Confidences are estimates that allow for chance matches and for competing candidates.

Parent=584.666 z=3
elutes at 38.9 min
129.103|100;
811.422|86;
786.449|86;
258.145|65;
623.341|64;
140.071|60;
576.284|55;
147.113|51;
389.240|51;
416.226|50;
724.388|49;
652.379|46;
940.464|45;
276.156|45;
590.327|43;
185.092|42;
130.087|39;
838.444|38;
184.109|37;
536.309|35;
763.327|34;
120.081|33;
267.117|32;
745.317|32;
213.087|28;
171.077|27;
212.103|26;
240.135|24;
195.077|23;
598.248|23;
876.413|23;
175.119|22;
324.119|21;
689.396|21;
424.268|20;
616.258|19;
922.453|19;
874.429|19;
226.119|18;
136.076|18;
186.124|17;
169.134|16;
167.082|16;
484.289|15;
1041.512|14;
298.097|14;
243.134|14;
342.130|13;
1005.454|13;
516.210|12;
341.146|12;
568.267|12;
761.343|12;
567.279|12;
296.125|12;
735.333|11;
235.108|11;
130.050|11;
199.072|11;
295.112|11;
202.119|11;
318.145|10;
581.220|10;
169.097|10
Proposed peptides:
1) RAPVIDADKPVSSQLR, 90%
PTMs: none
Molecular formula: C75H130N24O24
Explained intensity: 17%
Cleavages seen: 7 of 15
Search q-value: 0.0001
Source protein: Cytoplasmic dynein 1 heavy chain 1 (Dync1h1, Q9JHU4)
Position in protein: 119-134
Protein's organism: Mus musculus
Measured neutral mass: 1750.976 Da
Order not fixed by the main ion series: R1-V4, I5-D6, A7-D8, S12-L15
Fragment matches: 175.119 is y1, 590.327 is y5, 689.396 is y6, 786.449 is y7, 424.268 is b4, 652.379 is b6, 838.444 is b8, 724.388 is b14-NH3^2
Probable co-eluting peptide: QTESTSFLEK/2 at m/z 585.29, with 147.113 is y1, 276.156 is y2, 389.240 is y3, 536.309 is y4, 623.341 is y5, 811.422 is y7, 940.464 is y8, 1041.512 is y9

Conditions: The sample was taken from Mus musculus. Conditions of this sample: strain: C57BL/6J; material: isolated lung alveolar type 2 cells; genotype: wild type (WT/CreERT). Protease: trypsin. Mass spectrometer: Q Exactive HF. Fragmentation method: HCD.